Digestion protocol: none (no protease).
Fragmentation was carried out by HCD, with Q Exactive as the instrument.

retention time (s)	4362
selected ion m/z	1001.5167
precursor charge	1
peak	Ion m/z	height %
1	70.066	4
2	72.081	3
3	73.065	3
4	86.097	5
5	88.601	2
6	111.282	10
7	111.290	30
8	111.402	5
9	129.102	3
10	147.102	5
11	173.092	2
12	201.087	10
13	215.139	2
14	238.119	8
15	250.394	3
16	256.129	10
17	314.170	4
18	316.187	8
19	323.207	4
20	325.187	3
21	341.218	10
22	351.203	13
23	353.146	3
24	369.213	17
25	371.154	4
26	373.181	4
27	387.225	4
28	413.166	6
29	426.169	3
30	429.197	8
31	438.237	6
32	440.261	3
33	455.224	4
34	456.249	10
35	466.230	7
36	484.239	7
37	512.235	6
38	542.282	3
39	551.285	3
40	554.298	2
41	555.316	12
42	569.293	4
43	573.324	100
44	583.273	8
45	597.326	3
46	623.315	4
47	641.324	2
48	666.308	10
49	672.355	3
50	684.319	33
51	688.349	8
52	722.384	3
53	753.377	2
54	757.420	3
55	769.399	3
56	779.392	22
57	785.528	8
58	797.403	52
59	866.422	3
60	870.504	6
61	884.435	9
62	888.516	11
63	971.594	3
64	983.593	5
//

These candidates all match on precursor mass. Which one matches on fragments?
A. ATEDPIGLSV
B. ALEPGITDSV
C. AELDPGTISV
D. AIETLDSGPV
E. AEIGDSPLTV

(C)

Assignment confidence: near certain
Identified fragments: 70.066 is Imm-P | 72.081 is Imm-V | 86.097 is Imm-L/I | 173.092 is a2 | 201.087 is b2 | 215.139 is TI internal | 238.119 is PGT-H2O internal | 256.129 is PGT internal | 314.170 is b3 | 369.213 is PGTI internal | 371.154 is DPGT internal | 429.197 is b4 | 555.316 is y6-H2O | 573.324 is y6 | 583.273 is b6 | 666.308 is b7-H2O | 684.319 is b7 | 688.349 is y7 | 779.392 is b8-H2O | 797.403 is b8 | 866.422 is b9-H2O | 884.435 is b9